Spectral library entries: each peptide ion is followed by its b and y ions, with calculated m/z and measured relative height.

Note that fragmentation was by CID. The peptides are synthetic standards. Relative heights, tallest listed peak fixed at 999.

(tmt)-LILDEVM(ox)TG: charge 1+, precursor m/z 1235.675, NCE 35
456.338 110 b2
569.422 140 b3
684.449 749 b4
813.492 739 b5
893.428 10 y8
912.560 999 b6
1059.596 320 b7
1160.643 200 b8

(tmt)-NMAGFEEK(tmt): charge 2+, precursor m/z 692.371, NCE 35
344.213 529 b1
376.276 940 y1
455.248 88 y6(2+)
475.254 588 b2
505.318 705 y2
520.768 29 y7(2+)
546.291 764 b3
603.312 411 b4
634.361 411 y3
750.381 323 b5
781.429 264 y4
838.451 999 y5
879.423 500 b6
909.488 940 y6
1008.466 500 b7
1040.528 441 y7

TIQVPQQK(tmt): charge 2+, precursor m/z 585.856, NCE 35
215.139 30 b2
343.198 280 b3
365.226 130 y4(2+)
376.276 110 y1
414.761 90 y5(2+)
442.266 430 b4
478.790 390 y6(2+)
504.334 80 y2
535.332 10 y7(2+)
539.319 20 b5
667.377 10 b6
729.446 999 y4
795.436 50 b7
828.514 120 y5
956.573 30 y6

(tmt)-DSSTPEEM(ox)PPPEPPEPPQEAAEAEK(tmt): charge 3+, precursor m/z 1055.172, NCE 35
376.276 10 y1
505.318 10 y2
576.355 10 y3
620.309 20 b4
649.843 120 y10(2+)
762.891 10 y12(2+)
776.435 20 y5
811.417 999 y13(2+)
846.404 10 b6
847.472 20 y6
924.465 20 y15(2+)
972.991 40 y16(2+)
975.447 30 b7
976.515 10 y7
1021.518 729 y17(2+)
1095.035 50 y18(2+)
1104.573 10 y8
1122.482 380 b8
1159.557 20 y19(2+)
1219.535 20 b9
1272.604 60 y21(2+)
1298.679 90 y10
1524.774 20 y12
1542.683 240 b12
1621.827 60 y13
1865.831 20 b15

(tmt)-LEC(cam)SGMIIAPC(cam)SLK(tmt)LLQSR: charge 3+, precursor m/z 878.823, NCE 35
343.254 143 b1
390.210 48 y3
472.297 143 b2
487.321 48 y6(2+)
503.294 71 y4
543.863 48 y7(2+)
587.379 95 y8(2+)
616.378 166 y5
632.328 119 b3
715.921 999 y10(2+)
719.360 214 b4
751.440 476 y11(2+)
776.381 333 b5
807.982 285 y12(2+)
864.524 333 y13(2+)
907.422 642 b6
930.044 333 y14(2+)
958.555 119 y15(2+)
973.636 71 y6
1002.071 143 y16(2+)
1010.046 214 b14(2+)
1020.506 523 b7
1066.588 166 b15(2+)
1082.086 333 y17(2+)
1086.720 71 y7
1123.130 119 b16(2+)
1133.590 357 b8
1146.607 452 y18(2+)
1173.752 143 y8
1187.159 48 b17(2+)
1204.627 380 b9
1230.675 285 b18(2+)
1333.782 48 y9
1430.835 547 y10
1461.710 24 b11
1501.872 143 y11
1614.956 71 y12

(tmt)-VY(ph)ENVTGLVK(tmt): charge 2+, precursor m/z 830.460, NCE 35
329.239 140 b1
376.276 999 y1
423.287 10 y6(2+)
475.344 370 y2
544.829 20 y8(2+)
572.268 120 b2
588.428 140 y3
645.450 500 y4
666.344 40 y9(2+)
701.311 300 b3
746.497 490 y5
815.354 410 b4
845.566 150 y6
914.422 360 b5
959.609 230 y7
1015.470 60 b6
1072.491 120 b7
1088.651 180 y8
1185.575 360 b8
1284.644 529 b9
1331.681 210 y9

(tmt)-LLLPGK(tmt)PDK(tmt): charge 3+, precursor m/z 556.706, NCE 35
188.642 34 y1(2+)
343.254 299 b1
376.276 503 y1
456.338 340 b2
473.310 61 y4(2+)
491.303 41 y2
501.821 54 y5(2+)
540.881 619 b6(2+)
550.347 999 y6(2+)
569.422 408 b3
588.355 320 y3
589.407 88 b7(2+)
606.889 217 y7(2+)
646.921 679 b8(2+)
663.431 442 y8(2+)
723.497 34 b5
945.613 27 y4
1002.635 14 y5
1099.688 34 y6